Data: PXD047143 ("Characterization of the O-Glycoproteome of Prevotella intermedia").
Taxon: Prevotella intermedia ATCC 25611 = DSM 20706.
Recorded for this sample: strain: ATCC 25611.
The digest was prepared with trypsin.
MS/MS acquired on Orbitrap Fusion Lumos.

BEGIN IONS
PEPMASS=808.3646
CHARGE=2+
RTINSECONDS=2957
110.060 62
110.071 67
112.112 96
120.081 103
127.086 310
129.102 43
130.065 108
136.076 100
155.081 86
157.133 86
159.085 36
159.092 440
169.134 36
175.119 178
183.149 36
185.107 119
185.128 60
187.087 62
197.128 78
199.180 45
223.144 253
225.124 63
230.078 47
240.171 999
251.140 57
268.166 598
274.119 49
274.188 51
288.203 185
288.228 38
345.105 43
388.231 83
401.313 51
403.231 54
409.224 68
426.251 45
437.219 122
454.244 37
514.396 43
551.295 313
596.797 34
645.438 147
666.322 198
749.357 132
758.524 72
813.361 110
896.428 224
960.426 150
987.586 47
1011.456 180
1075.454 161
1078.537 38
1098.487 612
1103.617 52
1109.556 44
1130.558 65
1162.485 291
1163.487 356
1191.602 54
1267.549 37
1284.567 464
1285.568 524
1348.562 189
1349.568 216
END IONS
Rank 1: (+26)-QLWSDFM(ox)DYNVR (85%) / other (15%)
Modifications: an acetaldehyde adduct on the N-terminus and oxidation on M7; Bond coverage: 11 of 11; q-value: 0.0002; Neutral mass: 1614.715 Da; Order not fixed by the main ion series: none
Assignments: Imm-F at 120.081, a(1) at 127.086, Imm-Y at 136.076, b(1) at 155.081, Imm-W at 159.092, y(1) at 175.119, a(2) at 240.171, b(2)-NH3 at 251.140, b(2) at 268.166, int. WS at 274.119, y(2) at 274.188, y(3) at 388.231, a(3) at 426.251, b(3)-NH3 at 437.219, b(3) at 454.244, y(4) at 551.295, y(5) at 666.322, y(6)-CH4SO at 749.357, y(6) at 813.361, y(7)-CH4SO at 896.428, y(7) at 960.426, y(8)-CH4SO at 1011.456, y(8) at 1075.454, y(9)-CH4SO at 1098.487, y(9) at 1162.485, y(9) iso1 at 1163.487, y(10)-CH4SO at 1284.567, y(10)-CH4SO iso1 at 1285.568, y(10) at 1348.562, y(10) iso1 at 1349.568